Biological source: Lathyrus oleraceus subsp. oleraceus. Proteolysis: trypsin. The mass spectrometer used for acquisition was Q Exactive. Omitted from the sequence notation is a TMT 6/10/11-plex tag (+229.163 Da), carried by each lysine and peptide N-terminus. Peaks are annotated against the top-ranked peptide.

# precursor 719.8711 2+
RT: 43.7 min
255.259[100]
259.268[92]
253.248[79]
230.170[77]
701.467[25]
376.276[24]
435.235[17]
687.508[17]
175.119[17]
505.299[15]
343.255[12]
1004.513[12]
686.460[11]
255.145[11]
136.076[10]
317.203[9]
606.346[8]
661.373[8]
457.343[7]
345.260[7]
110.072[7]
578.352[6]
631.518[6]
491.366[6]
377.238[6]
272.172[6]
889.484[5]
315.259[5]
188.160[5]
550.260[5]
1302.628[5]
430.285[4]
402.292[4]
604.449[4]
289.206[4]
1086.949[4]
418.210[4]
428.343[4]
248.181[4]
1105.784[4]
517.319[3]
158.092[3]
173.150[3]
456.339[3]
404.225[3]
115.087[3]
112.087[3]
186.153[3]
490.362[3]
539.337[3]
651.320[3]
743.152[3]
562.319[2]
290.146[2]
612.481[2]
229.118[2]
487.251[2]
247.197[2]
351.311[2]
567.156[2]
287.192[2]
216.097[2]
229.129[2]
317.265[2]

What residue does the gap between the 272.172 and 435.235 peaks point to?
The spacing of 163.063 matches tyrosine (Y), whose residue mass is 163.063.

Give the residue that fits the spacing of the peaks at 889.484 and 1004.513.
Gap of 115.029 observed, consistent with residue mass 115.027 for aspartate (D).

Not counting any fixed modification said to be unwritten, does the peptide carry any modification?
Modifications to report: none.

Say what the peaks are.
175.119: y1, 272.172: y2, 435.235: y3, 550.260: y4, 317.203: b1, 430.285: b2, 517.319: b3, 661.373: b5, 889.484: b7, 1004.513: b8, 158.092: y1-NH3, 255.145: y2-NH3, 418.210: y3-NH3, 289.206: a1, 402.292: a2, 112.087: immonium R-NH3, 136.076: immonium Y, 230.170: intact tag

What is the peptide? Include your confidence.
SLSSGLDDYPR
Est. probability: 99%